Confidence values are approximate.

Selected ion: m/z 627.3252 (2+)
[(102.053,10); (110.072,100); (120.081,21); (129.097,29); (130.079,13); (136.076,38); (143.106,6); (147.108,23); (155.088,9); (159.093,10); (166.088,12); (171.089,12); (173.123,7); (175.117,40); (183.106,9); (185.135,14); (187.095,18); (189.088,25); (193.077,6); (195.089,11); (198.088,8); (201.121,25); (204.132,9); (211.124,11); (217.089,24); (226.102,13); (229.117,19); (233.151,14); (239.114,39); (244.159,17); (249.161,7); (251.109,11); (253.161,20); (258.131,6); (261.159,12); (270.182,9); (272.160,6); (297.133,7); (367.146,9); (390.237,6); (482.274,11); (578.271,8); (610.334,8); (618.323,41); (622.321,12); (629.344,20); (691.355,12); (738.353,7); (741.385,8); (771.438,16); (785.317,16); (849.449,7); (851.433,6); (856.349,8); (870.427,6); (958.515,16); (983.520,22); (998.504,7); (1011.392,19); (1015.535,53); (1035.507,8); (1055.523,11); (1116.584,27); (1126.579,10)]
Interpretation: HTGPGLLSMANR [0.99]
Mods: none
Precursor error: +1.0 ppm
Backbone bonds with an ion: 6 of 11
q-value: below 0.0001
Source protein: E3 SUMO-protein ligase RanBP2 (LOC776067, A0A8V0YKW9)
Organism: Gallus gallus
Observed mass: 1252.636 Da
Order not fixed by the main ion series: P4-L6, S8-N11
What each peak is: {"175.12": "y(1)", "578.27": "y(5)", "691.36": "y(6)", "958.52": "y(9)", "1015.54": "y(10)", "1116.58": "y(11)", "239.11": "b(2)", "998.50": "y(10)-17", "618.32": "precursor-18(2+)", "110.07": "Imm-H"}
Likely also present: SEGENIMTSVGK, 2+, precursor 626.30. Ions: y(2) 204.13, y(4) 390.24, y(6) 622.32, y(8) 849.45, y(10) 1035.51

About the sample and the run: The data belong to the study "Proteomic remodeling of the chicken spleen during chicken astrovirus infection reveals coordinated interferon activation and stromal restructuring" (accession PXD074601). Material from Gallus gallus was analysed. Proteolysis was carried out with trypsin. The instrument was Q Exactive.